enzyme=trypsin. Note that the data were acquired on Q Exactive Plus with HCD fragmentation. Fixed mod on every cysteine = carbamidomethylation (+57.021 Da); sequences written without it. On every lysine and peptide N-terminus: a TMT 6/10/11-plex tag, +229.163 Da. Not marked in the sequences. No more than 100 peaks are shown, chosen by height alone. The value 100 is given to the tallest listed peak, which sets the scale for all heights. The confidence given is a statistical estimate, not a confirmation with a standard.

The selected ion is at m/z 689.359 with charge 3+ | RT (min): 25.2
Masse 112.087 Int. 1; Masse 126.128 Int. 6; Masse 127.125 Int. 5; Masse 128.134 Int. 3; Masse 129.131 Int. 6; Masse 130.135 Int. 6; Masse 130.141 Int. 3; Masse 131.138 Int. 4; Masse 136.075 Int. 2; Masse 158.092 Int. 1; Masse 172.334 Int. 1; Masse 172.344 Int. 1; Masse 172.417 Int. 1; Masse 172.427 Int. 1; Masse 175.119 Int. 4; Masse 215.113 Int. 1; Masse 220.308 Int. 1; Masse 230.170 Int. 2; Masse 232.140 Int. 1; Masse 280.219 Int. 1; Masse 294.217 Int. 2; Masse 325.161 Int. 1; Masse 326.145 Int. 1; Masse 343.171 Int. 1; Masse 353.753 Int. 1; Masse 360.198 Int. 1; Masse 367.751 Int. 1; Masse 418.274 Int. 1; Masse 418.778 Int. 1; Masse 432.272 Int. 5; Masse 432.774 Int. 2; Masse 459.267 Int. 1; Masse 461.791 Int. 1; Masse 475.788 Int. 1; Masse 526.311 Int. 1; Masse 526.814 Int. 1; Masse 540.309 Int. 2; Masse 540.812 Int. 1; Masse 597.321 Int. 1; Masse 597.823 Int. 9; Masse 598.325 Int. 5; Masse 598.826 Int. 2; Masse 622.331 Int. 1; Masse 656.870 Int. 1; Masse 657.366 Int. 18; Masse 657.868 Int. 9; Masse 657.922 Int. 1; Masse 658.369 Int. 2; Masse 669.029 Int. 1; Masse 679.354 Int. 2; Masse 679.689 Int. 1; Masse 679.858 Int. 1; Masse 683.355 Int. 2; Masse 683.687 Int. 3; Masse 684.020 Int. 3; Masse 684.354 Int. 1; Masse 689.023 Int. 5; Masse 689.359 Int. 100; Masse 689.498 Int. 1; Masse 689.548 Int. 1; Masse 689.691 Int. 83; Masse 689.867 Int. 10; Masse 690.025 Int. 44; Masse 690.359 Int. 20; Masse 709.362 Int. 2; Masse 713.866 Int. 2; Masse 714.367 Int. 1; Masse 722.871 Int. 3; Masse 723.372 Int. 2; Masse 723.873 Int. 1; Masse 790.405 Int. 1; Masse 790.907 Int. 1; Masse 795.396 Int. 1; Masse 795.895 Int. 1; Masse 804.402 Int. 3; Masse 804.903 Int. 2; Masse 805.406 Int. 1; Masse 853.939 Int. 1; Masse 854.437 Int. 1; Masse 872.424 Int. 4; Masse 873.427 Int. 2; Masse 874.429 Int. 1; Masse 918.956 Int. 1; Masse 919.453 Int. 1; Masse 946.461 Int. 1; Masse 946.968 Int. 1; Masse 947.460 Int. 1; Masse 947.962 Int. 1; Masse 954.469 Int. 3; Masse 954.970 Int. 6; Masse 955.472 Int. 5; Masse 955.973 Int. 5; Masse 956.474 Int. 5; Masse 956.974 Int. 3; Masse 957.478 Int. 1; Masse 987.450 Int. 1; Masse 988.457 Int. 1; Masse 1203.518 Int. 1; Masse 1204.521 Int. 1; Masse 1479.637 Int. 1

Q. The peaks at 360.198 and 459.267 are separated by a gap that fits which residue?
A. The gap amounts to 99.069; the matching residue is valine (V) at residue mass 99.068.

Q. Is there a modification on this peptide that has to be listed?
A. No, none.

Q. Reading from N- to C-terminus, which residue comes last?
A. That is arginine (R).

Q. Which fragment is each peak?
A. 175.12 y1 +R, 232.14 y2 +G, 360.20 y3 +Q, 459.27 y4 +V, 622.33 y5 +Y, 709.36 y6 +S, 872.42 y7 +Y, 987.45 y8 +D, 1203.52 y10 +SE, 1479.64 y12 +FE, 294.22 b1^2 +K, 367.75 b2^2 +F, 432.27 b3^2 +E, 475.79 b4^2 +S, 540.31 b5^2 +E, 597.82 b6^2 +D, 679.35 b7^2 +Y, 722.87 b8^2 +S, 804.40 b9^2 +Y, 853.94 b10^2 +V, 158.09 y1-NH3, 215.11 y2-NH3, 343.17 y3-NH3, 713.87 b8-H2O^2, 795.40 b9-H2O^2, 683.36 p-H2O^3, 689.36 p^3, 112.09 immonium R-NH3, 136.08 immonium Y, 230.17 whole tag, 126.13 tag reporter, 127.13 tag reporter, 128.13 tag reporter, 129.13 tag reporter, 130.14 tag reporter, 130.14 tag reporter, 131.14 tag reporter, 432.77 b3^2 M+1, 540.81 b5^2 M+1, 598.33 b6^2 M+1, 598.83 b6^2 M+2, 679.86 b7^2 M+1, 683.69 p-H2O^3 M+1, 684.02 p-H2O^3 M+2, 684.35 p-H2O^3 M+3, 689.69 p^3 M+1, 690.03 p^3 M+2, 690.36 p^3 M+3, 714.37 b8-H2O^2 M+1, 723.37 b8^2 M+1, 723.87 b8^2 M+2, 795.90 b9-H2O^2 M+1, 804.90 b9^2 M+1, 805.41 b9^2 M+2, 854.44 b10^2 M+1, 873.43 y7 M+1, 874.43 y7 M+2, 988.46 y8 M+1, 1204.52 y10 M+1

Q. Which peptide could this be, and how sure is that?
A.
- KFESEDYSYVQGR 99%

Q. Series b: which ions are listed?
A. b1, b2, b3, b4, b5, b6, b7, b8, b9 and b10.

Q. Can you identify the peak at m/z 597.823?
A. The peak at m/z 597.823 belongs to b6^2, i.e. the first 6 residues (KFESED), charge 2+.

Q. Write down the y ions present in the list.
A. y1, y2, y3, y4, y5, y6, y7, y8, y10 and y12.

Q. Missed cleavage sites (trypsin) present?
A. 1, on the C-terminal side of K1.